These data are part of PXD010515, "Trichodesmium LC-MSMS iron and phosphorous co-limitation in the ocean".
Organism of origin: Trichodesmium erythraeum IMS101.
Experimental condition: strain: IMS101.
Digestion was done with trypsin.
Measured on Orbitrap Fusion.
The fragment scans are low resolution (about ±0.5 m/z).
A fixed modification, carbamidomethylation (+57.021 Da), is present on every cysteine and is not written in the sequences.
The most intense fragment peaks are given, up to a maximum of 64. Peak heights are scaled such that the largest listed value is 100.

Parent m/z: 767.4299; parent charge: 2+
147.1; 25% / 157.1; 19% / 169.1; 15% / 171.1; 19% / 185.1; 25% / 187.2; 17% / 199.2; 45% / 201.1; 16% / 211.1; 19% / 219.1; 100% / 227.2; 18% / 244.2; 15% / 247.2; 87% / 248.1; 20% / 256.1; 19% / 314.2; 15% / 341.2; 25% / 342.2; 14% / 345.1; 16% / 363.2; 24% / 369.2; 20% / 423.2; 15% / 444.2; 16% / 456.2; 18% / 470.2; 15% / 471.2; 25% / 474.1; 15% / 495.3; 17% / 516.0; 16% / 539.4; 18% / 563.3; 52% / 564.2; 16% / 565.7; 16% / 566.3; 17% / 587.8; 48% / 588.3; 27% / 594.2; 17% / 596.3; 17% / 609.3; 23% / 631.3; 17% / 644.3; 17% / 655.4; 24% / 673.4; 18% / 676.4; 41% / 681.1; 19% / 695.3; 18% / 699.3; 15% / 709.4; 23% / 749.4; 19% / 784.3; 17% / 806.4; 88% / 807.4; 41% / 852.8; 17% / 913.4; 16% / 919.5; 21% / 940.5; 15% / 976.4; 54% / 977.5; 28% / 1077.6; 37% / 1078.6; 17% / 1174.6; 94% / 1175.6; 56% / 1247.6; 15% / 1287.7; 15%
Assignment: FVLPTGIGSVTVTDK (confident)
Molecular formula: C70H116N16O22 | Error: +0.2 ppm | Cleavages seen: 10 of 14 | Observed mass: 1532.845 Da | Stretches of unproven order: F1-V2, S9-V10, T11-V12, T13-D14
Ions assigned: y1 (147.1); a2 (219.1); y2-18 (244.2); b2 (247.2); y3-18 (345.1); y3 (363.2); y11^2 (539.4); y5 (563.3); y5+i (564.2); y12^2 (587.8); y6-18 or y13^2 (644.3); y7 (749.4); y8 (806.4); y8+i (807.4); y9 (919.5); y10 (976.4); y10+i (977.5); y11 (1077.6); y11+i (1078.6); y12 (1174.6); y12+i (1175.6); y13 (1287.7)